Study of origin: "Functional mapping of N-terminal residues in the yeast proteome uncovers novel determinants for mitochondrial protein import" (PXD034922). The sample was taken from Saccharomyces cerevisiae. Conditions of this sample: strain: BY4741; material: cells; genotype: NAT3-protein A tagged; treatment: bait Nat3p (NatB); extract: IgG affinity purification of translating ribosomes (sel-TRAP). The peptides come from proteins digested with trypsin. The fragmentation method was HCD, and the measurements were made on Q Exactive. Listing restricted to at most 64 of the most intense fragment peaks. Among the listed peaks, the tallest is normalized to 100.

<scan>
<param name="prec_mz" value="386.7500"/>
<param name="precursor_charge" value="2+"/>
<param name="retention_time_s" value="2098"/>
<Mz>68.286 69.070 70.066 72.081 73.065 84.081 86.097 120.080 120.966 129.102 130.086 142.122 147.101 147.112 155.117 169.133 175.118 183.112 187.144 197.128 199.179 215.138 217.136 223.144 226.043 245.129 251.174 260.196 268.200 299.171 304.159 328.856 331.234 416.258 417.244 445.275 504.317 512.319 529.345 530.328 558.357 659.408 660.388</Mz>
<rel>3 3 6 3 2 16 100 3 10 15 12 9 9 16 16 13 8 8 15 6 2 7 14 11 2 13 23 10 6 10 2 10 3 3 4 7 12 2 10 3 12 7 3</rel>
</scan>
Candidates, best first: {"LTLNALK": "probable, 95%"}
Modified residues: none
Elemental formula: C35H65N9O10
Monoisotopic mass: 771.4854 Da
Error: +0.0 ppm
Explained intensity: 55%
Cleavages seen: 6 of 6
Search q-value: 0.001
Neutral mass: 771.485 Da
Assignments:
y1 147.11
y2 260.20
y3 331.23
y4 445.28
y4++ 223.14
y5 558.36
y6 659.41
b2 215.14
y1-H2O 129.10
y1-NH3 130.09
b2-H2O 197.13
a2 187.14
LNA internal 299.17
immonium K-NH3 84.08
immonium L/I 86.10